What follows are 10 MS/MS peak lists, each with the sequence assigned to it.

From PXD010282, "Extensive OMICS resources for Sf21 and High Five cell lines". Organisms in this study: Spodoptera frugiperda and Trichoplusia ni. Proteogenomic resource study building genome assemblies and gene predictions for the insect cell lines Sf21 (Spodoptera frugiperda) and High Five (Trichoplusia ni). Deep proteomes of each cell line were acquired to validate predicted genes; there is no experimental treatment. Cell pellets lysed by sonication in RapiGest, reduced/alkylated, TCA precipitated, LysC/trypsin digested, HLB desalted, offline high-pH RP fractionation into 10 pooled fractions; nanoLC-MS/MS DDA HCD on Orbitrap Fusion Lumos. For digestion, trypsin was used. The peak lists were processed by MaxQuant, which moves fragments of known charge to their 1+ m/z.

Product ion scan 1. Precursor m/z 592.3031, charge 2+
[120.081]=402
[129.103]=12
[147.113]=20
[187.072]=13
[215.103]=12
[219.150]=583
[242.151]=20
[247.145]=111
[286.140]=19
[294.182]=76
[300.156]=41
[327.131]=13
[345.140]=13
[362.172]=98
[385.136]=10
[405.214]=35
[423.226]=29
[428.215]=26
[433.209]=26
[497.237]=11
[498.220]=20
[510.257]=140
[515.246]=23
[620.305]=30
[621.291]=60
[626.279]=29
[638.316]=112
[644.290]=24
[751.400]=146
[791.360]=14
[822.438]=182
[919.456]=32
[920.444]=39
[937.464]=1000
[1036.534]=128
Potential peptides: {"FVDALQSEFK": "almost certain, 99%"}
Elemental formula: C55H82N12O17; Precursor neutral mass: 1182.592 Da
Assignments:
120.08 → Imm-F
129.10 → y1-18
147.11 → y1
187.07 → internal DA
215.10 → internal VD
219.15 → a2
242.15 → internal LQ
247.15 → b2
286.14 → internal VDA
294.18 → y2
300.16 → internal DAL
327.13 → internal QSE-18
345.14 → internal QSE
362.17 → b3
405.21 → y3-18
423.23 → y3
428.22 → internal DALQ
433.21 → b4
510.26 → y4
620.31 → y5-18
621.29 → y5-17
638.32 → y5
751.40 → y6
822.44 → y7
919.46 → y8-18
920.44 → y8-17
937.46 → y8
1036.53 → y9

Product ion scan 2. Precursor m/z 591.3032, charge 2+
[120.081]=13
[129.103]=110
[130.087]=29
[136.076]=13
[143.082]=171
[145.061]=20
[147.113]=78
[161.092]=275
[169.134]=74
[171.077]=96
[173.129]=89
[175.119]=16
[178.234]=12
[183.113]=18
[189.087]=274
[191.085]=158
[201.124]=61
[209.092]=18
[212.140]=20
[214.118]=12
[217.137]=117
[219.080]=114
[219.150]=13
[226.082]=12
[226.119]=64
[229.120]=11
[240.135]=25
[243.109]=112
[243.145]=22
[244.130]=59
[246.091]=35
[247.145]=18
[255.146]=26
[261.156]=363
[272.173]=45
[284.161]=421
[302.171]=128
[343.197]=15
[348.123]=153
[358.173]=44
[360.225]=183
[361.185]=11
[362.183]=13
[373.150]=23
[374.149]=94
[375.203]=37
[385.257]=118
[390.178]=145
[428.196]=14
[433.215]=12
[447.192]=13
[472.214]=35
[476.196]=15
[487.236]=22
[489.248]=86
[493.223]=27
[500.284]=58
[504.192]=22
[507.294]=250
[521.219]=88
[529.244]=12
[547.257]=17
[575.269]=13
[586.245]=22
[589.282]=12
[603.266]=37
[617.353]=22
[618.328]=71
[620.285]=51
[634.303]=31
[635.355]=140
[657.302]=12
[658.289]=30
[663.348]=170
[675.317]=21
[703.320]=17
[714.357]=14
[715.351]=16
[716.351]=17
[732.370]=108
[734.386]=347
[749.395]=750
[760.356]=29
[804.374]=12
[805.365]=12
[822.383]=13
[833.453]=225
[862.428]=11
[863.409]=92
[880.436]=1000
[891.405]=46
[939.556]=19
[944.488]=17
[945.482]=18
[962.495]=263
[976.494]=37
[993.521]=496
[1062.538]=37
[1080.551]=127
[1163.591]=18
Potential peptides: {"TSLMNQFVNK": "almost certain, 99%"}
Elemental formula: C51H84N14O16S; Precursor neutral mass: 1180.592 Da
Assignments:
120.08 → Imm-F
129.10 → y1-18
130.09 → y1-17
147.11 → y1
161.09 → a2
171.08 → b2-18
173.13 → internal SL-28
183.11 → internal SL-18
189.09 → b2
201.12 → internal SL
214.12 → internal VN
219.15 → internal FV-28
243.11 → internal NQ
243.15 → y2-18
244.13 → y2-17
246.09 → internal MN
247.15 → internal FV
261.16 → y2
284.16 → b3-18
302.17 → b3
343.20 → y3-17
360.23 → y3
361.19 → internal FVN
374.15 → internal MNQ
375.20 → y6^2
390.18 → internal NQF
433.22 → b4
487.24 → internal LMNQ
489.25 → internal NQFV
507.29 → y4
521.22 → internal MNQF
529.24 → b5-18
547.26 → b5
618.33 → y5-17
635.36 → y5
657.30 → b6-18
658.29 → b6-17
675.32 → b6
732.37 → y6-17
749.40 → y6
804.37 → b7-18
822.38 → b7
863.41 → y7-17
880.44 → y7
976.49 → y8-17
993.52 → y8
1062.54 → y9-18
1080.55 → y9

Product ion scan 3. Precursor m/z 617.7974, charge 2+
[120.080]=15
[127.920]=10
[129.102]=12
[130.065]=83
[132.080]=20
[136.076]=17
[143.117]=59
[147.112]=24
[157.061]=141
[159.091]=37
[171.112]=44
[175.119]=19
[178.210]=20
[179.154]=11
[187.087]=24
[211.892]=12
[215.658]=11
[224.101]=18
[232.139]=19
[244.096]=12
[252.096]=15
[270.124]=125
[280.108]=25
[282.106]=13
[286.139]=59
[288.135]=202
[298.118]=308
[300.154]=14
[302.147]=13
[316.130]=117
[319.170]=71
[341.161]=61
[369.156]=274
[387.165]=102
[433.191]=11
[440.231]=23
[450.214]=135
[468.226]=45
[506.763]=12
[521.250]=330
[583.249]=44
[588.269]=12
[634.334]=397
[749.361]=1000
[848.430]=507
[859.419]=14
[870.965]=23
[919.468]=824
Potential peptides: {"EWAVDLAMSGR": "almost certain, 99%"}
Elemental formula: C53H83N15O17S; Precursor neutral mass: 1233.580 Da
Assignments:
143.12 → internal AV-28
159.09 → Imm-W
171.11 → internal AV
175.12 → y1
232.14 → y2
286.14 → internal AVD
288.14 → a2
298.12 → b2-18
300.15 → internal DLA
302.15 → y3-17
316.13 → b2
319.17 → y3
369.16 → b3-18
387.17 → b3
433.19 → y4-17
450.21 → y4
468.23 → b4-18
521.25 → y5
583.25 → b5-18
634.33 → y6
749.36 → y7
848.43 → y8
919.47 → y9

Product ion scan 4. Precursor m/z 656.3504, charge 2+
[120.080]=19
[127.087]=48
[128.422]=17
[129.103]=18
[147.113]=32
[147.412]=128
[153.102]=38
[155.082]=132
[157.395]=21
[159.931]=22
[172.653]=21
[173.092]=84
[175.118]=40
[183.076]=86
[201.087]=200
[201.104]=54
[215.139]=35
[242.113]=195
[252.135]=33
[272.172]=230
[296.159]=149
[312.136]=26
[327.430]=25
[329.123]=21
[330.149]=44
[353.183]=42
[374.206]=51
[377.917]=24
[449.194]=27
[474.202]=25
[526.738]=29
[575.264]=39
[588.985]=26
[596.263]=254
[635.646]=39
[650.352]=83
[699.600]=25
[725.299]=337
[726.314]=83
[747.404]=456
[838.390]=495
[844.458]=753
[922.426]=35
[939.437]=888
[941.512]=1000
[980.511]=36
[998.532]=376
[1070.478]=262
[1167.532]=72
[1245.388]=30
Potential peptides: {"EALGPPPPFGTTK": "almost certain, 99%"}
Elemental formula: C61H94N14O18; Precursor neutral mass: 1310.686 Da
Assignments:
120.08 → Imm-F
127.09 → internal GP-28
129.10 → y1-18
147.11 → y1
155.08 → internal GP
173.09 → a2
183.08 → b2-18
201.09 → b2
252.14 → internal GPP
296.16 → b3-18
353.18 → b4-18
374.21 → y7^2
650.35 → y6
747.40 → y7
844.46 → y8
941.51 → y9
998.53 → y10

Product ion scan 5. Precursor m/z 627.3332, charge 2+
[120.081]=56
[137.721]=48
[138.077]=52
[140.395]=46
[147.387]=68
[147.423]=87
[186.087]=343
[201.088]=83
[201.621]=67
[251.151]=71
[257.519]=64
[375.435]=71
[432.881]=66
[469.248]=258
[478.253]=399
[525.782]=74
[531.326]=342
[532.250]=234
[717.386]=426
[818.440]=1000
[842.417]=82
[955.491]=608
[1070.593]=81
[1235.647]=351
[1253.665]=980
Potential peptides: {"ANLHTADGISVR": "highly likely, 90%"}
Elemental formula: C52H88N18O18; Precursor neutral mass: 1252.652 Da
Assignments:
186.09 → b2
251.15 → internal LH
469.25 → y9-18^2
478.25 → y9^2
525.78 → y10-18^2
531.33 → y5
717.39 → y7
818.44 → y8
955.49 → y9
1253.67 → precursor

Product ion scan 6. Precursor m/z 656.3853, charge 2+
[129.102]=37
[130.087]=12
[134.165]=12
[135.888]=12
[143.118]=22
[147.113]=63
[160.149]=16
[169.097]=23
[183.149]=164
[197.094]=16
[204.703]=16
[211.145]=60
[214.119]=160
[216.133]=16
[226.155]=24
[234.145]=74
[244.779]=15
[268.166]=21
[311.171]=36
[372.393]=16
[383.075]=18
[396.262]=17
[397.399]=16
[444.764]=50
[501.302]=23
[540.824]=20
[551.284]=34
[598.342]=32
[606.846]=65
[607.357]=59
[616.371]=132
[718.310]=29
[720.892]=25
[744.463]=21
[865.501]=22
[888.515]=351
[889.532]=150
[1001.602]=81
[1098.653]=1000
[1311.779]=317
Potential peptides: {"VNPIGSKPTALSK": "almost certain, 99%"}
Elemental formula: C58H102N16O18; Precursor neutral mass: 1310.756 Da
Assignments:
129.10 → y1-18
130.09 → y1-17
147.11 → y1
183.15 → internal PI-28
197.09 → b2-17
211.15 → internal PI
214.12 → b2
216.13 → y2-18
226.16 → internal KP
234.15 → y2
268.17 → internal PIG
311.17 → b3
444.76 → y9^2
501.30 → y10^2
540.82 → y11-18^2
551.28 → b6-17
598.34 → y12-17^2
606.85 → y12^2
616.37 → y6
744.46 → y7
888.52 → y9
1001.60 → y10
1098.65 → y11

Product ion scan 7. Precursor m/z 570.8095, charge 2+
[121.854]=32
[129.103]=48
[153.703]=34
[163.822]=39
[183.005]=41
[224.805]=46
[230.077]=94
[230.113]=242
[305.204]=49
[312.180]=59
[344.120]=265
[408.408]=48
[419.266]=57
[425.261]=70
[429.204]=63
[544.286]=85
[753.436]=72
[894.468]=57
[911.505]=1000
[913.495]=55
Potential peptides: {"TQGTTNLLHR": "highly likely, 90%"}
Elemental formula: C47H81N17O16; Precursor neutral mass: 1139.604 Da
Assignments:
230.11 → b2
312.18 → y2
425.26 → y3
753.44 → y6
911.51 → y8

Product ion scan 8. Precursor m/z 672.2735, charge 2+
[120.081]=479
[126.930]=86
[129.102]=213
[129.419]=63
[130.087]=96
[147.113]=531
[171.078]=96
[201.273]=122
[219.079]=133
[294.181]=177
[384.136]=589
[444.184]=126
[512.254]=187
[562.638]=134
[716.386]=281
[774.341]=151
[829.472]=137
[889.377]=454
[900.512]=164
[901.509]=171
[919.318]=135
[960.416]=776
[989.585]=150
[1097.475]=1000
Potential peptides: {"DMHADFDSMFK": "almost certain, 99%"}
Elemental formula: C58H82N14O19S2; Precursor neutral mass: 1342.532 Da
Assignments:
120.08 → Imm-F
129.10 → y1-18
130.09 → y1-17
147.11 → y1
219.08 → a2
294.18 → y2
384.14 → b3
512.25 → y4
889.38 → y7
919.32 → b8
960.42 → y8
1097.48 → y9

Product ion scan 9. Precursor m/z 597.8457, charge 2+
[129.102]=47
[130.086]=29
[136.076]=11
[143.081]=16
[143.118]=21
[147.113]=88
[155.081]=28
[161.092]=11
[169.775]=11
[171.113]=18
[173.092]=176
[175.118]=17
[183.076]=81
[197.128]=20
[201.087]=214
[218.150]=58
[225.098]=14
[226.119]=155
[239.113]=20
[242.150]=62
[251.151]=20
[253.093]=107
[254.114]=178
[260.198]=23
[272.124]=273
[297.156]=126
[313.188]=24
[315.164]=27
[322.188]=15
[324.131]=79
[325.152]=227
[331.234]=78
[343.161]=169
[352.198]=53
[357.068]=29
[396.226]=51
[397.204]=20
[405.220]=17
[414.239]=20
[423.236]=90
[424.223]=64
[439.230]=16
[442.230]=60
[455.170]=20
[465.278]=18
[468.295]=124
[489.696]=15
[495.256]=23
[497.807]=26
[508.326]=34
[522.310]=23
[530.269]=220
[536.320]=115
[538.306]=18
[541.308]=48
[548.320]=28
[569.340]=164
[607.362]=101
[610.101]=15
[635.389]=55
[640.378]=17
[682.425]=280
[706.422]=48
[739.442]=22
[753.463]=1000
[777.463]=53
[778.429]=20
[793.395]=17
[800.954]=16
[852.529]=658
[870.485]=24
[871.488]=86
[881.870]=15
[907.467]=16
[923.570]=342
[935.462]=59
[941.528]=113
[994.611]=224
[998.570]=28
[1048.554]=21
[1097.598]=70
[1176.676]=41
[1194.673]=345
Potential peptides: {"EAAAVALTHLAK": "almost certain, 99%"}
Elemental formula: C53H91N15O16; Precursor neutral mass: 1193.677 Da
Assignments:
129.10 → y1-18
130.09 → y1-17
143.08 → internal AA
143.12 → internal AV-28
147.11 → y1
171.11 → internal AV
173.09 → a2
183.08 → b2-18
201.09 → b2
218.15 → y2
239.11 → internal TH
242.15 → internal AAV
251.15 → internal HL
254.11 → b3-18
272.12 → b3
313.19 → internal AAAV
315.16 → a4
322.19 → internal HLA
325.15 → b4-18
331.23 → y3
343.16 → b4
352.20 → internal LTH
423.24 → internal ALTH
424.22 → b5-18
442.23 → b5
468.30 → y4
495.26 → b6-18
497.81 → y10^2
569.34 → y5
682.43 → y6
753.46 → y7
852.53 → y8
923.57 → y9
994.61 → y10

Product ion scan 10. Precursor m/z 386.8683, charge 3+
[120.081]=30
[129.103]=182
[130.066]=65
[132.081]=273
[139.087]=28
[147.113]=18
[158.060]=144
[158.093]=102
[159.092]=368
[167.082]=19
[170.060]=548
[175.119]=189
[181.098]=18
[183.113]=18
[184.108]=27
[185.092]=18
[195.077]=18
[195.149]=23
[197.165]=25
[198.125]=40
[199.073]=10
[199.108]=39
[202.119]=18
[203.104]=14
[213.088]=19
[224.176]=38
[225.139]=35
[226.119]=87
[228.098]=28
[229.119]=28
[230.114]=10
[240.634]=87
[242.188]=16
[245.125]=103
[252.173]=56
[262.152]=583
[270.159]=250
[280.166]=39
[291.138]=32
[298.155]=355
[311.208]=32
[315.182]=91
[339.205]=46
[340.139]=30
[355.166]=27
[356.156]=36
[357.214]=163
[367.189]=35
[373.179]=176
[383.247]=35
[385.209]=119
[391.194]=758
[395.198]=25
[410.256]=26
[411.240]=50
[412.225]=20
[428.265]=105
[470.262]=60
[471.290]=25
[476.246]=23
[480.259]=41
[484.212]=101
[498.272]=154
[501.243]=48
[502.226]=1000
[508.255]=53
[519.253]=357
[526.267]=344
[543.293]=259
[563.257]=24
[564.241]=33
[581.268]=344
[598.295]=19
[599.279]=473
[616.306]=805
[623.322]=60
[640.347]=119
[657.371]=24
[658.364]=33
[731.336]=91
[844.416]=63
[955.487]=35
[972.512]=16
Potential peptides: {"WKLDPQESR": "almost certain, 99%"}
Elemental formula: C51H79N15O16; Precursor neutral mass: 1157.583 Da
Assignments:
158.09 → b2^2
159.09 → Imm-W
175.12 → y1
185.09 → internal DP-28
198.13 → internal PQ-28
213.09 → internal DP
226.12 → internal PQ
229.12 → internal LD
242.19 → internal KL
245.13 → y2-17
262.15 → y2
298.16 → b2-17
315.18 → b2
357.21 → internal KLD
373.18 → y3-18
391.19 → y3
410.26 → b3-18
411.24 → b3-17
428.27 → b3
501.24 → y4-18
502.23 → y4-17
519.25 → y4
526.27 → b4-17
543.29 → b4
598.30 → y5-18
599.28 → y5-17
616.31 → y5
623.32 → b5-17
640.35 → b5
731.34 → y6
844.42 → y7
955.49 → y8-17
972.51 → y8